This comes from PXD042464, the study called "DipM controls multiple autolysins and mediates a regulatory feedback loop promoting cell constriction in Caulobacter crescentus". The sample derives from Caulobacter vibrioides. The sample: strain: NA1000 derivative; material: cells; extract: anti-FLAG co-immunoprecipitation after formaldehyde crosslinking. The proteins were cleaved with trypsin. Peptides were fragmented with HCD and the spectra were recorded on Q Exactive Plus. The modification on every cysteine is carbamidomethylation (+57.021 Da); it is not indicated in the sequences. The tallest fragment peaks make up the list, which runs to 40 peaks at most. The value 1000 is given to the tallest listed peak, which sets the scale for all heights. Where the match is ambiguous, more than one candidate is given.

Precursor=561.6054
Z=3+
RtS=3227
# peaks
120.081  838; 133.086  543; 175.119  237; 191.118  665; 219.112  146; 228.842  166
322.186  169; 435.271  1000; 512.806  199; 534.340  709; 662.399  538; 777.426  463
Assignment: AFDADLGSEDGAVLFR (prob. 0.90)
Precursor error: -0.2 ppm
Explained intensity: 84%
Backbone bonds with an ion: 7 of 15
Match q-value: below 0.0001
From protein: Phosphoribosylformylglycinamidine synthase subunit PurQ (purQ, Q9A5F3)
Position in protein: 199-214
Precursor neutral mass: 1681.794 Da
Marked peaks:
immonium F 120.081
y1 175.119
a2 191.118
b2 219.112
y2 322.186
y3 435.271
y4 534.340
y6 662.399
y7 777.426